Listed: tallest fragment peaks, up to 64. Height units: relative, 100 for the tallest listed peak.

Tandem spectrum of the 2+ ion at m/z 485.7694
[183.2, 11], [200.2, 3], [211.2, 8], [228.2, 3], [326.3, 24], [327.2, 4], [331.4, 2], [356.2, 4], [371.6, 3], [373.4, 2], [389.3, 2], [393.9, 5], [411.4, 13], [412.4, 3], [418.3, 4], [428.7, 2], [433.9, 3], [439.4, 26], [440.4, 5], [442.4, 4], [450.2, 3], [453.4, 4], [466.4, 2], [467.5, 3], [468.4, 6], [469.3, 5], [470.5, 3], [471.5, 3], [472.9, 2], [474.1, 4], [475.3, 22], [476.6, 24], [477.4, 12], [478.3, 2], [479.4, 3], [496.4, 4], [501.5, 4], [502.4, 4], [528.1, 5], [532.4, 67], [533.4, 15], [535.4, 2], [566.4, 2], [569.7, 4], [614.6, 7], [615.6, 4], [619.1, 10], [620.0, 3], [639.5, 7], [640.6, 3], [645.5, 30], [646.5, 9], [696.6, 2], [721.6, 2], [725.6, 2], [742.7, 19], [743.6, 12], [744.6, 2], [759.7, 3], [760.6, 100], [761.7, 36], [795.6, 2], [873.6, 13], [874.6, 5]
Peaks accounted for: 183.2 a2, 211.2 b2, 326.3 b3, 331.4 y3, 411.4 a4, 418.3 y4, 439.4 b4, 440.4 b4 iso1, 468.4 a5, 475.3 y5, 496.4 b5, 532.4 y6, 533.4 y6 iso1, 535.4 b6-H2O, 645.5 y7, 646.5 y7 iso1, 721.6 b8-H2O, 760.6 y8, 761.7 y8 iso1, 873.6 y9, 874.6 y9 iso1
Assignment: PLDLGGSVGR
Match probability: 99%
Close rivals: none
Modifications: none
Formula: C41H71N13O14
Observed mass: 969.524 Da
Stretches of unproven order: V8-R10

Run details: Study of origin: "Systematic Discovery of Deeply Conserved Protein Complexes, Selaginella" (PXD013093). Material from Selaginella moellendorffii was analysed. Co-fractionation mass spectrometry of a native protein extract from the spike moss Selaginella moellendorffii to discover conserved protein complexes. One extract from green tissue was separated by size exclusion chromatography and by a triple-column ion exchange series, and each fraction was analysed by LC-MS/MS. Sample conditions: run type: fraction series; material: green tissue; extract: native protein extract, size exclusion chromatography; fraction: SEC fraction 05. Proteins were cut into peptides with trypsin. Instrument for these spectra: Orbitrap Fusion Lumos. Fragment tolerance: 0.5 m/z.